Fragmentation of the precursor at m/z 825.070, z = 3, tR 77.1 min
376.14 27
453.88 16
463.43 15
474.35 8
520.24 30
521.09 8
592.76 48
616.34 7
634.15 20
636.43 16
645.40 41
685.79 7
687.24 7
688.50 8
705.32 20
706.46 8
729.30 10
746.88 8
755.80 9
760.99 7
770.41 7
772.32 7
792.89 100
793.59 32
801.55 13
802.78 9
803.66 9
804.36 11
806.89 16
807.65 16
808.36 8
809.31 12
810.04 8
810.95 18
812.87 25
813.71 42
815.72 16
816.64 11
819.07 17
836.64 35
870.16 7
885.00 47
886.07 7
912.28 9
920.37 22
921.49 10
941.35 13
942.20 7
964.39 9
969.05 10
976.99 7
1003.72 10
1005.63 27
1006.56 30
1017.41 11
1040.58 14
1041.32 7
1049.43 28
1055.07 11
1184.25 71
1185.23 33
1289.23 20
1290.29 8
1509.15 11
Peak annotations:
m/z 376.14: y1 +K(tmt)
m/z 520.24: y3 +GS
m/z 634.15: y4 +N
m/z 705.32: y5 +A
m/z 836.64: y6 +M
m/z 964.39: y7 +Q
m/z 645.40: y10++ +PDL
m/z 870.16: b6
m/z 941.35: b7 +A
m/z 1184.25: b9 +NE
m/z 592.76: b9++
m/z 755.80: b12++ +PDL
m/z 885.00: b14++ +QM
m/z 920.37: b15++ +A
m/z 1049.43: b18++ +NGS
m/z 616.34: y4-H2O
m/z 687.24: y5-H2O
m/z 1040.58: b18-H2O++
m/z 521.09: y3 iso1
m/z 706.46: y5 iso1
m/z 942.20: b7 iso1
m/z 1185.23: b9 iso1
Best match: (tmt)-SSSYSEANEPDLQMANGSK(tmt)
Certainty: 0.99
Modified residues: a TMT 6/10/11-plex tag on the N-terminus and a TMT 6/10/11-plex tag on K19
Formula: C97[13C]8H167N25[15N]2O39S
Matched intensity: 44%
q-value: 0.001
Source protein: Disabled homolog 2-interacting protein (Dab2ip, Q3UHC7)
Location: 726-744
Taxon: Mus musculus
Order taken from the database: S1-E6, N8-E9, P10-L12, G17-S18

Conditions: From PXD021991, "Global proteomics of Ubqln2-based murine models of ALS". Species in the dataset: Homo sapiens and Mus musculus. Recorded for this sample: material: hippocampus; tmt channels: Ubqln2 knockout and wild type littermates mixed; method: TMT10-plex SPS-MS3, Orbitrap Fusion; fraction: 9. Digestion of the proteins employed trypsin. Fragmentation mode: CID. Fragment masses are of low resolution, good to about 0.5 m/z.